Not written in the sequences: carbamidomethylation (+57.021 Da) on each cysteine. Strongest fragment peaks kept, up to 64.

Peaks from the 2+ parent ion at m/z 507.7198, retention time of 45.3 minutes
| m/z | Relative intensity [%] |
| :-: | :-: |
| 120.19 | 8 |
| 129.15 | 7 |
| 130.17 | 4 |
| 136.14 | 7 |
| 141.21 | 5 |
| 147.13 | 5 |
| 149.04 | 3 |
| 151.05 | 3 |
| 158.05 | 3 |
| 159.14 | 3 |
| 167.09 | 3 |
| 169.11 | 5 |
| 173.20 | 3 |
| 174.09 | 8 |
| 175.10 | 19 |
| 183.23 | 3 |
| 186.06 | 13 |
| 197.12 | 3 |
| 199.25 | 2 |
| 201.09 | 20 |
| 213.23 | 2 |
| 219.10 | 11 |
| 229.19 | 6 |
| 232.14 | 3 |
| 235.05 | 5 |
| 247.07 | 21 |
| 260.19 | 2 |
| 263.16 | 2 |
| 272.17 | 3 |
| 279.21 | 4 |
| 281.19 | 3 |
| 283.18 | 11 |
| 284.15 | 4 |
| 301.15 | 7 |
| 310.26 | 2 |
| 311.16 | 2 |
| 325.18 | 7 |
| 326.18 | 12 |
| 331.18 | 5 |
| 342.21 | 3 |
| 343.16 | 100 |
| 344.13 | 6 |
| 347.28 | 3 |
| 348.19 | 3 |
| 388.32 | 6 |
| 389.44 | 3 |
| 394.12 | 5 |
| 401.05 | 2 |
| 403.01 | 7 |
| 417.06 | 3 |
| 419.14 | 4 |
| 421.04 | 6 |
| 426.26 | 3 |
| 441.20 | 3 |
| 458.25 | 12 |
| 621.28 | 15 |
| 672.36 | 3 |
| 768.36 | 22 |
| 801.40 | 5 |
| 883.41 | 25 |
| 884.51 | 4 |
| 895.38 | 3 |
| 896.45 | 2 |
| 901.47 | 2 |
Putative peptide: MDFYDPAR (prob. 99%)
Modifications: none
Monoisotopic mass: 1013.4277 Da
Backbone bonds with an ion: 6 of 7
From protein: Bifunctional 3'-phosphoadenosine 5'-phosphosulfate synthase 2 (PAPSS2, O95340)
Residues: 562-569
Fragment annotation: y1 (175.10), y3 (343.16), y4 (458.25), y5 (621.28), y6 (768.36), y7 (883.41), b2 (247.07), b3 (394.12), b5 (672.36), y1-NH3 (158.05), y3-H2O (325.18), y3-NH3 (326.18), y4-NH3 (441.20), a2 (219.10), imm F (120.19), imm Y (136.14), y7 M+1 (884.51)

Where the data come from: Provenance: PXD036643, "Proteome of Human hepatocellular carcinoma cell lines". The biological source of the sample is Homo sapiens. Cells lysed in T-PER with sonication, FASP trypsin digestion, high-pH reversed-phase tip fractionation into six fractions; nanoLC C18 80-min gradient on Orbitrap Fusion Lumos, DDA with HCD and ion-trap MS2. Sample conditions: run type: fraction series; strain: HCCLM3; material: cultured cells; health: hepatocellular carcinoma; medium: DMEM with 10% fetal bovine serum; extract: whole-cell lysate tryptic peptides, high-pH reversed-phase fractionated; fraction: 2. Digestion protease: trypsin. Fragmentation used: HCD. Fragment masses are of low resolution, good to about 0.5 m/z.